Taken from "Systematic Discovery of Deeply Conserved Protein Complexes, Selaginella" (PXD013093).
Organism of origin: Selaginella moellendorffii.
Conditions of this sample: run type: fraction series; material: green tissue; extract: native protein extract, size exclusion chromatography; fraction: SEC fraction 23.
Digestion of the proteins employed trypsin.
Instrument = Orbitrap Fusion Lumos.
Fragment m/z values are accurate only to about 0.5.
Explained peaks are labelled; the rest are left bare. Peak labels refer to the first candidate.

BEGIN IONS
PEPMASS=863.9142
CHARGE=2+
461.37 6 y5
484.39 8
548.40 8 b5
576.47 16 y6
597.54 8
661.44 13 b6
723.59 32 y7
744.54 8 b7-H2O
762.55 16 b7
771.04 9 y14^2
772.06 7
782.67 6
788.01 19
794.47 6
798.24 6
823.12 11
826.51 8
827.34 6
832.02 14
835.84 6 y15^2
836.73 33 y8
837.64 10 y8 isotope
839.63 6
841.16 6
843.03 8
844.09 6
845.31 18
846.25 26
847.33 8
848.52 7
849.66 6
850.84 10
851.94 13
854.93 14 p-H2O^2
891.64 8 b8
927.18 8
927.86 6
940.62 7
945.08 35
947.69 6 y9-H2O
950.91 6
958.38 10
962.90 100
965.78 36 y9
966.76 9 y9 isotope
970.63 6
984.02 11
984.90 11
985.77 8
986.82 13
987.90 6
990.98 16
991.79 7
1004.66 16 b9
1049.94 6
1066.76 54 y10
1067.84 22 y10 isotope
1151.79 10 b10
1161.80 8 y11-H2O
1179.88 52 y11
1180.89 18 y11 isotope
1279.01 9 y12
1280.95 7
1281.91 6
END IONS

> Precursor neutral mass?
From (m/z − 1.00728) × 2 we get 1725.814 Da.

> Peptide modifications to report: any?
Yep: oxidation on M4.

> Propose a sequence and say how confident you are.
GEDM[+15.9949]VLTELFDGGSLK
Probability: 99%

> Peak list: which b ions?
b5, b6, b7, b8, b9 and b10.

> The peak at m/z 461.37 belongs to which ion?
The signal at m/z 461.37 is annotated y5: the last 5 residues (GGSLK), charge 1+.

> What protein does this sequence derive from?
Peptidase M1 leukotriene A4 hydrolase/aminopeptidase C-terminal domain-containing protein (SELMODRAFT_439355, D8R3U3), residues 814 to 829 (other genes whose proteins hold it: 1).